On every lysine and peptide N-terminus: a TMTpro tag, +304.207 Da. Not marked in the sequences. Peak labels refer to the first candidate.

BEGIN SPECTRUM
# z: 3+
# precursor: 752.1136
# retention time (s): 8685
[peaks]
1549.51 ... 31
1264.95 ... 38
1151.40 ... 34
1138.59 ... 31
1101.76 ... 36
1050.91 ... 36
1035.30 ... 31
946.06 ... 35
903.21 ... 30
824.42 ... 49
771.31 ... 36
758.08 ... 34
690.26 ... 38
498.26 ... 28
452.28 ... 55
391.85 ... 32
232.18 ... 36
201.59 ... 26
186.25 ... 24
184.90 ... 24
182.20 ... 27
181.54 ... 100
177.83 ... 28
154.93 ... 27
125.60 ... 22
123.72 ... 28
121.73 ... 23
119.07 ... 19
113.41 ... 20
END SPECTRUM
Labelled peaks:
b1: 452.28
b4: 824.42
Top hit: FQDEITYGLKK
Conf.: 60%
Measured neutral mass: 2253.319 Da

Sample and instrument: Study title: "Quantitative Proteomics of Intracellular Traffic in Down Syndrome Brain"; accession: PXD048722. The sample was sourced from Mus musculus. Recorded for this sample: strain: Ts65Dn x B6C3F1 offspring; material: cerebral cortex synaptic fraction; extract: Triton-insoluble synaptic fraction. Enzyme: trypsin. The mass spectrometer used for acquisition was Orbitrap Fusion.